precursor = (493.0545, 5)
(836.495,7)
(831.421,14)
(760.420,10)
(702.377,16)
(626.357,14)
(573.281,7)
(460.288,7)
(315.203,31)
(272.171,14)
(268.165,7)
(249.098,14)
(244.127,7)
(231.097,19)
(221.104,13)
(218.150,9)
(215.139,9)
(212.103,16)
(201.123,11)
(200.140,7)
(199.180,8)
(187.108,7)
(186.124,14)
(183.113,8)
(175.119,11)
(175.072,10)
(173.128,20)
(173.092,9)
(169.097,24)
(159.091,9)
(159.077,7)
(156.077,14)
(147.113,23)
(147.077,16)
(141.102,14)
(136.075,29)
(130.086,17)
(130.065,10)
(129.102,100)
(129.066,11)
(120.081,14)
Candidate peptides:
#1 ISSPNYHEHAKPAVVEDSGKPAK [90%]
PTMs: none | Monoisotopic mass: 2460.2397 Da | Mass error: -1.5 ppm | Cleavages seen: 6 of 22 | Order taken from the database: I1-S2, S3-V15, D17-K20
Ion assignments: y1-H2O (129.102), y1-NH3 (130.086), Imm-Y (136.075), y1 (147.113), a2 (173.128), b2-H2O (183.113), y2-H2O (200.140), b2 (201.123), y2 (218.150), int. PAV (268.165), y3 (315.203), y7 (702.377), y8 (831.421)

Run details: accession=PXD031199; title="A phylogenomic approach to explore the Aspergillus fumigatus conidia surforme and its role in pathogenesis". Sample conditions: material: conidial surface peptides (trypsin shaving); medium: potato dextrose agar. Protease used: trypsin. Data acquired on Q Exactive HF.